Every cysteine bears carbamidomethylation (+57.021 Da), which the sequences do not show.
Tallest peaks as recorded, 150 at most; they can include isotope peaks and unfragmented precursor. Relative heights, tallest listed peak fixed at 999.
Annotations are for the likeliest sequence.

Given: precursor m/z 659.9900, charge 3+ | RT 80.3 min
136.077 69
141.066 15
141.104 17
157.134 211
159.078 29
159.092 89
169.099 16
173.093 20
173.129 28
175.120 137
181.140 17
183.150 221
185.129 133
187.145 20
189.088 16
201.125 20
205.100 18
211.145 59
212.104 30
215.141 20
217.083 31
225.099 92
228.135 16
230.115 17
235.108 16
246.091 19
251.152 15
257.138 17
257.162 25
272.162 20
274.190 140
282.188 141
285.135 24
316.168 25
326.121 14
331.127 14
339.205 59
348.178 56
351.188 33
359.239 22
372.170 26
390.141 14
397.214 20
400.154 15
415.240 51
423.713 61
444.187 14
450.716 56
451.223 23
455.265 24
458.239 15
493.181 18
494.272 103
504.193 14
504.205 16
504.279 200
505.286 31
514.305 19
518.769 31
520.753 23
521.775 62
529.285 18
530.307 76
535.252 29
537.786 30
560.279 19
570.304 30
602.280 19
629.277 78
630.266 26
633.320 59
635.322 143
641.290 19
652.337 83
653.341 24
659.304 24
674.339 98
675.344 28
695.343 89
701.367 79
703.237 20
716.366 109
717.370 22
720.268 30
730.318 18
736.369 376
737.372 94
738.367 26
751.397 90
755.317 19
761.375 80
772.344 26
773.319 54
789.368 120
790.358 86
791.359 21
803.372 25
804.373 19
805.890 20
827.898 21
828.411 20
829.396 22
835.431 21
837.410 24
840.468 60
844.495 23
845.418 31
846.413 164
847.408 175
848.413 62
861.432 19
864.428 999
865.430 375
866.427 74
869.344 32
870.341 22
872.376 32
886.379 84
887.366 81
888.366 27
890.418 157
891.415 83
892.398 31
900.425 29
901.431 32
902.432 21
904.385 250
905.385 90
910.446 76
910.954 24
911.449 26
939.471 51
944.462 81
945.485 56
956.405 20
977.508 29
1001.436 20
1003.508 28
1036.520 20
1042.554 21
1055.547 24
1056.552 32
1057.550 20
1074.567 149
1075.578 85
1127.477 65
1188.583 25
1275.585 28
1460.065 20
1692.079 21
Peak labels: y1 +R = 175.120 | y2 +V = 274.190 | y4 +TE = 504.279 | y5 +M = 635.322 | y6 +T = 736.369 | y7 +Q = 864.428 | y8 +I = 977.508 | y9 +P = 1074.567 | y9++ = 537.786 | y14++ = 789.368 | b2 +AL = 185.129 | b3 +S = 272.162 | b6 +ENS = 602.280 | b9 +GMN = 904.385 | b10 +P = 1001.436 | y2-NH3 = 257.162 | y7-H2O = 846.413 | y7-NH3 = 847.408 | y7-H2O++ = 423.713 | y9-H2O = 1056.552 | b7-H2O = 641.290 | b8-NH3 = 773.319 | b9-H2O = 886.379 | b9-NH3 = 887.366 | a2 = 157.134 | internal LS-CO = 173.129 | internal PI-CO = 183.150 | internal SE-CO = 189.088 | internal LS = 201.125 | internal PI = 211.145 | internal NP = 212.104 | internal SE = 217.083 | internal QT = 230.115 | internal MN = 246.091 | internal SEN = 331.127 | internal PIQ = 339.205 | y4 isotope = 505.286 | y6 isotope = 737.372 | y7-NH3 isotope = 848.413 | y7 isotope = 865.430 | y7 2nd isotope = 866.427 | b9-NH3 isotope = 888.366 | b9 isotope = 905.385 | y9-H2O isotope = 1057.550 | y9 isotope = 1075.578
Top hit: ALSENSGMNPIQTMTEVR, 99%
PTMs: none; Elemental formula: C80H136N24O30S2; Precursor error: +9.4 ppm; Matched intensity: 56%; Protein: T-complex protein 1 subunit epsilon (CCT5, P48643); Location: 461-478; Species: Homo sapiens; Neutral mass: 1976.948 Da; Stretches of unproven order: A1-L2, N5-S6, G7-N9, T15-E16

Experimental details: The sample was sourced from Homo sapiens. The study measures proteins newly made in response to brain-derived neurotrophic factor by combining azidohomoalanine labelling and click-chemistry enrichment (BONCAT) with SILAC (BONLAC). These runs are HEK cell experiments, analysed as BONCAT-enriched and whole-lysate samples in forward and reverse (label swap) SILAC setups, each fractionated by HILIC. The sample: material: cultured cells; fraction: HILIC fraction 10. Fragmentation | HCD.